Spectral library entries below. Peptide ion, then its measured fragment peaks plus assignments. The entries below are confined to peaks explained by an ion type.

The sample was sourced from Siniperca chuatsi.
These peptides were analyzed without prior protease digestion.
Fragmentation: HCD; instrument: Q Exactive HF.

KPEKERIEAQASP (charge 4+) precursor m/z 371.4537
101.071 8 imm. Q
102.055 11 imm. E
116.071 100 y_1
226.155 13 b_2
432.254 13 b_7-H2O(2+)
532.786 11 b_9-NH3(2+)
541.302 28 b_9(2+)
564.811 7 y_10(2+)
596.821 11 b_10-NH3(2+)
605.334 35 b_10(2+)
640.856 11 b_11(2+)
Match probability: 0.99

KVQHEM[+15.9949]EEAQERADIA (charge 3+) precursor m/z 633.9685
101.072 18 imm. Q
102.055 100 imm. E
110.072 45 imm. H
228.171 19 b_2
311.669 17 b_5(2+)
356.230 22 b_3
385.187 22 b_6(2+)
449.707 25 b_7(2+)
493.287 20 b_4
505.719 20 b_8-NH3(2+)
514.229 44 b_8(2+)
674.350 31 y_6
802.404 47 y_7
840.874 22 b_14-NH3(2+)
849.382 77 b_14(2+)
873.445 57 y_8
1002.486 18 y_9
Match probability: 0.99

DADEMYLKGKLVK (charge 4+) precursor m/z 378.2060
102.056 10 imm. E
104.053 19 imm. M
129.102 77 y_1-H2O
130.086 22 y_1-NH3
136.076 59 imm. Y
147.113 31 y_1
159.077 100 a_2
169.061 6 b_2-H2O
186.124 5 int. KG
187.071 31 b_2
217.082 44 int. DE-CO
229.155 5 y_2-NH3
242.186 6 int. LK
245.077 32 int. DE
246.181 14 y_2
267.116 24 int. MY-CO
272.695 5 y_5(2+)
295.112 11 int. MY
302.098 9 b_3
314.219 8 int. KGK
328.229 6 y_6-NH3(2+)
336.743 14 y_6(2+)
359.265 7 y_3
376.116 6 int. DEM
393.284 17 y_7(2+)
398.277 7 int. GKLV
427.303 5 int. LKGK
431.142 4 b_4
466.306 5 y_8-NH3(2+)
474.816 34 y_8(2+)
540.333 20 y_9(2+)
544.380 28 y_5
595.853 6 y_10-H2O(2+)
596.354 6 y_10-H2O(2+) iso1
672.476 24 y_6
785.564 11 y_7
Match probability: 0.99